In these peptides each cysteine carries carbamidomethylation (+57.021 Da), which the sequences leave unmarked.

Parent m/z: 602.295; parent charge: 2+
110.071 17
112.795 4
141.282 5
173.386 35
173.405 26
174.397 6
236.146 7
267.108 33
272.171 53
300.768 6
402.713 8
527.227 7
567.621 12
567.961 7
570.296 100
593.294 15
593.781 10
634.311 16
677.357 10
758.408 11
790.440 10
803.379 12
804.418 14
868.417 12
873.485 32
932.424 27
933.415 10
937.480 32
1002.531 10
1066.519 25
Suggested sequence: HEM(ox)LYIEPR (prob. 99%)
PTMs: oxidation on M3; Molecular formula: C53H82N14O16S; Monoisotopic mass: 1202.5754 Da; Bond coverage: 6 of 8; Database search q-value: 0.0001; From protein: Uncharacterized protein (FEAC_07690, A0A0D8FVN7); Residues: 51-59; Residues whose order the peaks leave open: Y5-I6, P8-R9
What each peak is: immonium H at 110.07; b2 at 267.11; y2 at 272.17; b4 at 527.23; p-CH4SO 2+ at 570.30; p-H2O 2+ at 593.29; p-NH3 2+ at 593.78; y5 at 677.36; y6 at 790.44; b6 at 803.38; b7-CH4SO at 868.42; y7-CH4SO at 873.49; b7 at 932.42; y7 at 937.48; y8 at 1066.52

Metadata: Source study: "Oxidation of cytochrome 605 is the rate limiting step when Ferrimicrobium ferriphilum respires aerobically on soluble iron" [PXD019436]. The sample material stems from Ferrimicrobium acidiphilum DSM 19497. The sample: run type: fraction series; strain: DSM 19497; material: cells; fraction: basic reverse phase fraction 04. The digestion used trypsin. Mass spectrometer: Orbitrap Fusion. Fragmentation method: HCD.